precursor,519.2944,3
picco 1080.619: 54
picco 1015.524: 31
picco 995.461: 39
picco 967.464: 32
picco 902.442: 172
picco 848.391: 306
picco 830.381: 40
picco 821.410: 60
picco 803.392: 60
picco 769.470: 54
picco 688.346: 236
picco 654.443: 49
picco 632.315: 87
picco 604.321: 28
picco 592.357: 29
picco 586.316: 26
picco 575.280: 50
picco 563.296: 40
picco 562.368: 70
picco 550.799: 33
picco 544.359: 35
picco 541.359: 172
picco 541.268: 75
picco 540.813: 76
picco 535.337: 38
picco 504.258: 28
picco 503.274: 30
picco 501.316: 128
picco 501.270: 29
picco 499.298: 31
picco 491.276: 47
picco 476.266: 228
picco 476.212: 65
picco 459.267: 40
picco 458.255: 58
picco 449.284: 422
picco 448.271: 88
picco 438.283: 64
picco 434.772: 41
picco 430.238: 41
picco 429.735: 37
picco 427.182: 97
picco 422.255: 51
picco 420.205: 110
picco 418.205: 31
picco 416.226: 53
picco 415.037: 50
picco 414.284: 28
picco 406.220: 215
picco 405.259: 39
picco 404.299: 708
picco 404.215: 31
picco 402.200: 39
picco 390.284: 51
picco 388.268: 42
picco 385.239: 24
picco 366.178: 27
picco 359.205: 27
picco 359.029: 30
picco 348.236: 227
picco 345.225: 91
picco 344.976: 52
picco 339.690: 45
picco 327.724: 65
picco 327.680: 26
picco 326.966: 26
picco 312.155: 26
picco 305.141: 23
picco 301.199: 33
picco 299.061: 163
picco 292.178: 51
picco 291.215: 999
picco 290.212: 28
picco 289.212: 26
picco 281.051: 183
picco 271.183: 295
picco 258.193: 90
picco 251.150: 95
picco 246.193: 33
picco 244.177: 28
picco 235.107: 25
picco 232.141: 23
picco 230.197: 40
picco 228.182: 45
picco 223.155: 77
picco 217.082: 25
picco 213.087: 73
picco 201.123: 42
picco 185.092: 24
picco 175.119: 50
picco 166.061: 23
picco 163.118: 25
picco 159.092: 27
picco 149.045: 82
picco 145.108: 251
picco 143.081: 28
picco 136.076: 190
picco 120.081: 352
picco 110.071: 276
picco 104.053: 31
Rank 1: [iTRAQ4plex]-ISMPDVDLHIK[iTRAQ4plex]
ID confidence: toss-up
Next best: [iTRAQ4plex]-ISMPDVDLHLK[iTRAQ4plex] (toss-up)
The I/L forms fit the peaks equally well.
Measured neutral mass: 1554.861 Da
Identified fragments for the first candidate:
mz,ion
104.053,immonium M
110.071,immonium H
145.108,tag ion
185.092,internal PD-CO
213.087,internal PD
223.155,internal LH-CO
230.197,a1
251.150,internal LH
258.193,b1
271.183,y3++
291.215,y1
312.155,internal PDV
327.724,y4++
345.225,b2
366.178,internal DLH
385.239,y5++
404.299,y2
427.182,internal PDVD
434.772,y6++
448.271,a3
458.255,b3-H2O
476.266,b3
540.813,y8++
541.359,y3
654.443,y4
688.346,b5
769.470,y5
902.442,b7
1015.524,b8
1080.619,y8

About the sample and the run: The sample derives from Mus musculus. Enzyme used for proteolysis: trypsin. MS used: Q Exactive.